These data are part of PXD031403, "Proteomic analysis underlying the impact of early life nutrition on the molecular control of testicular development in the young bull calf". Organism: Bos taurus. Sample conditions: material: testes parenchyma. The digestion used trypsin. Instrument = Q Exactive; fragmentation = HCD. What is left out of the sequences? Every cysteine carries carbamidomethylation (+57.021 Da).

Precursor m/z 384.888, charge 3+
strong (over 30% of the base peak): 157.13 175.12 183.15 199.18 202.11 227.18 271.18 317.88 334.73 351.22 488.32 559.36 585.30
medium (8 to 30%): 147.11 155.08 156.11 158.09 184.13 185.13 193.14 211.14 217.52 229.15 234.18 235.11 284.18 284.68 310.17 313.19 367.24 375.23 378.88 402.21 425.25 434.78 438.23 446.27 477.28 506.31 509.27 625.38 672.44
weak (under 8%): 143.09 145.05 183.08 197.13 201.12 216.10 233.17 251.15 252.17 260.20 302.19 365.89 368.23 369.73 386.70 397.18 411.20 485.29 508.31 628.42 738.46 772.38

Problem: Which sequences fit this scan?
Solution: QASQLHISIR
Conf.: 0.99

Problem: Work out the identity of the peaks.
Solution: [(175.12, "y1+ +R"), (375.23, "y3+ +SI"), (488.32, "y4+ +I"), (625.38, "y5+ +H"), (313.19, "y5++"), (738.46, "y6+ +L"), (369.73, "y6++"), (477.28, "y8++ +SQ"), (158.09, "y1-NH3+"), (271.18, "y2-NH3+"), (425.25, "y7-NH3++"), (183.08, "b2-NH3+"), (397.18, "b4-H2O+"), (378.88, "p-H2O+++")]

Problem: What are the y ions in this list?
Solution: y1, y3, y4, y5, y6 and y8.